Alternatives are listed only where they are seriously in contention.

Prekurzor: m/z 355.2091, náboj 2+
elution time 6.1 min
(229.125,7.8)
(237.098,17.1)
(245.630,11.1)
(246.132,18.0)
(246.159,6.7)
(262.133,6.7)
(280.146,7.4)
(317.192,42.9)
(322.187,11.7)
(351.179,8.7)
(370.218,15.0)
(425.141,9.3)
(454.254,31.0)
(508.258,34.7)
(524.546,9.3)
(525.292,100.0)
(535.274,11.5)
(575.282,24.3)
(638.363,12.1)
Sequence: ALAHAAR 99%
Molecular formula: C30H52N12O8
Precursor error: +0.8 ppm
Explained intensity: 64%
Organism: Caulobacter vibrioides
Residues the ladder does not order: A6-R7
Peaks accounted for: y2 at 246.159 | y3 at 317.192 | y4 at 454.254 | y5 at 525.292 | y6 at 638.363 | y5-17 at 508.258 | int(LAH) at 322.187 | int(AHAA) at 351.179

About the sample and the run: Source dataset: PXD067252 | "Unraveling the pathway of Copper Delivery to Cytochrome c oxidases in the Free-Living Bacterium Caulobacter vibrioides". The sample was obtained from Caulobacter vibrioides NA1000. The sample: strain: NA1000; material: whole cells. Digest: trypsin. MS/MS acquired on timsTOF Pro.